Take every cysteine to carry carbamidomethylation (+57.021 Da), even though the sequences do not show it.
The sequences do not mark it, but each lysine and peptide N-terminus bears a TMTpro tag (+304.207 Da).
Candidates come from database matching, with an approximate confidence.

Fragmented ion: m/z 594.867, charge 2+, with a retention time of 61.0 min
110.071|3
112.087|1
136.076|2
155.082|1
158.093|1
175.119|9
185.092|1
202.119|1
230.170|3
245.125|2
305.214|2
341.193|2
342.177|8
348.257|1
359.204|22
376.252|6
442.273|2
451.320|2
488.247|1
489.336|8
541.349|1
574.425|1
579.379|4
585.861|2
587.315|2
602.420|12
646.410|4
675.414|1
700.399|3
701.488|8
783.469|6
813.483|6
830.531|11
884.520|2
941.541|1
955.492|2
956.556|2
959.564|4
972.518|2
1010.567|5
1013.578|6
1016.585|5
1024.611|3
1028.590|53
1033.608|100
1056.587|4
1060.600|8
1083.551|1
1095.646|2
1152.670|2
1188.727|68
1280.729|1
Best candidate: ALIVEPSR (0.99)
Molecular formula: C47[13C]7H94N12[15N]2O15 | Share of listed intensity explained: 43% | Backbone bonds with an ion: 6 of 7 | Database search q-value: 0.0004 | Source protein: ATP-dependent RNA helicase DDX1 (Ddx1, Q641Y8) | Organism: Rattus norvegicus | Residues whose order the peaks leave open: P6-S7
Fragment matches: parent 1188.727 | y3 359.204 | b3 602.420 | b5 830.531 | y1 175.119 | y3-NH3 342.177 | b2 489.336 | b4 701.488 | b1 376.252 | y7 813.483 | y6 700.399 | y5 587.315 | parent-H2O++ 585.861 | whole tag 305.214 | y2-NH3 245.125 | y3-H2O 341.193 | a1 348.257 | y4 488.247 | imm. R-NH3 112.087 | y1-NH3 158.093 | a3 574.425

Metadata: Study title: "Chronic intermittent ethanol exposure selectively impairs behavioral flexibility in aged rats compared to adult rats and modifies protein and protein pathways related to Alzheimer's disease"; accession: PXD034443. Organism(s): Rattus norvegicus. Sample details: material: hippocampus; time: young adult (8 weeks old at start); tmt mix: ethanol gavage and water gavage rats; fraction: 4. The digest was prepared with trypsin. MS/MS acquired on Q Exactive HF.